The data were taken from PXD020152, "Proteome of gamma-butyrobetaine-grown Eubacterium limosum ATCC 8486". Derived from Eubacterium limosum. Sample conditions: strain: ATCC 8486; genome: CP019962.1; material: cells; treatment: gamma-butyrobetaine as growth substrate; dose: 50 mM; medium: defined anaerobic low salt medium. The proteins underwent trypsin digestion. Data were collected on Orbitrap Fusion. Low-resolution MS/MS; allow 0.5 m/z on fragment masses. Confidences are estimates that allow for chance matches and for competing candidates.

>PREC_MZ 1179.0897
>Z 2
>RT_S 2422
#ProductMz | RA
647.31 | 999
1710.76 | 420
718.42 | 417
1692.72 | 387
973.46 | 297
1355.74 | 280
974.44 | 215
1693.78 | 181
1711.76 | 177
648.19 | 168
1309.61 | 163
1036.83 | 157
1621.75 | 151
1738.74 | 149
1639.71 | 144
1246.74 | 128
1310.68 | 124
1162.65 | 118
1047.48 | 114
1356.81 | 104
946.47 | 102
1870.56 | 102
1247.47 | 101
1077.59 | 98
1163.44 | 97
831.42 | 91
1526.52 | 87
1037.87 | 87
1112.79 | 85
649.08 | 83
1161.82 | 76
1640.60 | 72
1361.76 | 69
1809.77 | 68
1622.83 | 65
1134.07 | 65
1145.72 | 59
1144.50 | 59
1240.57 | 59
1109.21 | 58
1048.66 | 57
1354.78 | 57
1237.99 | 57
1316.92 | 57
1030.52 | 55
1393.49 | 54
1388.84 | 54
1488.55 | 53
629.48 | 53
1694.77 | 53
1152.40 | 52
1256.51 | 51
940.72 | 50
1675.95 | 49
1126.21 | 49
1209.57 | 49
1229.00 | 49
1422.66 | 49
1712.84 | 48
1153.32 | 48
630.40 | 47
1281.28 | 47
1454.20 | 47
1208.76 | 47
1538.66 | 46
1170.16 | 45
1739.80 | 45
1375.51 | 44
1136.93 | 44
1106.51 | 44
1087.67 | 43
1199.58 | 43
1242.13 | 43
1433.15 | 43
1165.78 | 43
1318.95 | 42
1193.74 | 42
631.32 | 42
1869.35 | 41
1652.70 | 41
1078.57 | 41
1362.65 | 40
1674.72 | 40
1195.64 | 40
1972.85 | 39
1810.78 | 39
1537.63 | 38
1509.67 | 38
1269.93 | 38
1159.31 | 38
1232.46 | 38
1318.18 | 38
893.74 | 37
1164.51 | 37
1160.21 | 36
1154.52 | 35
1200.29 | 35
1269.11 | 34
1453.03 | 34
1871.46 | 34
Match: IATVYASNDLFDTDLAPLFDR
Estimated probability: 99%
Could also be: none in contention
Modified residues: none; Chemical formula: C107H161N25O35; Explained intensity: 48%; Bond coverage: 13 of 20; Precursor neutral mass: 2356.165 Da; Residues whose order the peaks leave open: I1-T3, S7-N8, P17-R21
Identified fragments:
647.31  y5
718.42  y6 +A
831.42  y7 +L
946.47  y8 +D
1047.48  y9 +T
1162.65  y10 +D
1309.61  y11 +F
1422.66  y12 +L
1537.63  y13 +D
1738.74  y15 +SN
1809.77  y16 +A
1972.85  y17 +Y
1036.83  y18++ +V
1195.64  b11
1526.52  b14 +DTD
1639.71  b15 +L
1710.76  b16 +A
1144.50  y10-H2O
1509.67  b14-NH3
1621.75  b15-H2O
1692.72  b16-H2O
648.19  y5 13C
1048.66  y9 13C
1640.60  b15 13C
1711.76  b16 13C
1739.80  y15 13C
1810.78  y16 13C